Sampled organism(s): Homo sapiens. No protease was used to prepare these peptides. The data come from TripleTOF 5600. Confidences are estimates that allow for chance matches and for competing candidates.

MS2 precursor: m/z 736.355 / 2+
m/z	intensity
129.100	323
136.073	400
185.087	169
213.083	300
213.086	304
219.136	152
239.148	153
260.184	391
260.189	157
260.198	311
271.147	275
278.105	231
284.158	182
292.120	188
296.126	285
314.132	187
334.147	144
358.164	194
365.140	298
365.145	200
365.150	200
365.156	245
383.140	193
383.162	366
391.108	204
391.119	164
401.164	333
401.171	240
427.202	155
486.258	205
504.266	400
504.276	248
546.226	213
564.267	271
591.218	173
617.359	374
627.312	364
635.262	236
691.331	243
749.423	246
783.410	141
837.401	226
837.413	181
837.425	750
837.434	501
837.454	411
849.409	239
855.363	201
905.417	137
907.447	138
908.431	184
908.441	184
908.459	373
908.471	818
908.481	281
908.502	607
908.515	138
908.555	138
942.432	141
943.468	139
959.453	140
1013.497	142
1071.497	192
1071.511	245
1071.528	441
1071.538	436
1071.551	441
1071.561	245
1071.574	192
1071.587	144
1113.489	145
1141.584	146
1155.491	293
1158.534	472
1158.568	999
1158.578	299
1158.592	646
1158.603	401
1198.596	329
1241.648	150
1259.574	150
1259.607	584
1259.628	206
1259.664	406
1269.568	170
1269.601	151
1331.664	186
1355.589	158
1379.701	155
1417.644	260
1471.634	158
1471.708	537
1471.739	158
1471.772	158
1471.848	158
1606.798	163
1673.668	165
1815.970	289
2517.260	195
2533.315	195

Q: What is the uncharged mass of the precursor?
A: 1470.695 Da, the result of (m/z minus 1.00728) times 2.

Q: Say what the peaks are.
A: 1158.568 is y10 | 908.471 is y8 | 1259.607 is y11 | 1471.708 is p | 837.434 is y7 | 1071.538 is y9 | 136.073 is imm. Y | 504.266 is y4 | 617.359 is y5 | 383.162 is b4-H2O | 401.164 is b4 | 129.100 is y1-H2O | 260.198 is y2 | 213.086 is b2 | 296.126 is b3-H2O | 635.262 is b6 | 546.226 is b5-H2O | 486.258 is y4-H2O | 855.363 is b8 | 358.164 is internal IED | 314.132 is b3 | 185.087 is a2

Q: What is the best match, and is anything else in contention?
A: DPTSYAGYIEDLK (0.99)

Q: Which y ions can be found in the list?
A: y2, y4, y5, y7, y8, y9, y10 and y11.

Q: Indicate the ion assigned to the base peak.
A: m/z 1158.568 is identified as y10, representing the last 10 residues (SYAGYIEDLK), charge 1+.